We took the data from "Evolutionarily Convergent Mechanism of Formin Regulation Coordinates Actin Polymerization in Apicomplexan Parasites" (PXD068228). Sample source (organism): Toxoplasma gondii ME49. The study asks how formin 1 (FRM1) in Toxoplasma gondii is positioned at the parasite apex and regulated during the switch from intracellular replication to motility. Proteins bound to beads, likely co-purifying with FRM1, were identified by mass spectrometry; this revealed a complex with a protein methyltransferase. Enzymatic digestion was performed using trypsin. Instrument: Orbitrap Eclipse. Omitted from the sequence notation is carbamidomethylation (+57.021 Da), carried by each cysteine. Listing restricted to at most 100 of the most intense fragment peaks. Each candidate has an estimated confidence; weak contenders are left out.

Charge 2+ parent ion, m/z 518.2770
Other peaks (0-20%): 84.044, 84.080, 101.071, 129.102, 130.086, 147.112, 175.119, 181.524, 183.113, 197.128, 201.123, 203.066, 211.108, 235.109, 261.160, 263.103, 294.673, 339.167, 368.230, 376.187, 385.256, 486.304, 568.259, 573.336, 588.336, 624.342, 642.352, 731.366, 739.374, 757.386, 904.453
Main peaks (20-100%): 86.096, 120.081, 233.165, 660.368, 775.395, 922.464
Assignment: LFDSSTPLR
Match confidence: 0.99
Matched intensity: 87% | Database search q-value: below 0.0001 | Source protein: DnaJ domain-containing protein (TGME49_232050, A0A125YZM0) | Measured neutral mass: 1034.539 Da | Order taken from the database: P7-L8
Interpreted peaks:
86.096: immonium L/I
120.081: immonium F
175.119: y1
203.066: DS internal
233.165: a2
235.109: FD-CO internal
261.160: b2
263.103: FD internal
368.230: y3-NH3
376.187: b3
385.256: y3
486.304: y4
573.336: y5
642.352: y6-H2O
660.368: y6
757.386: y7-H2O
775.395: y7
904.453: y8-H2O
922.464: y8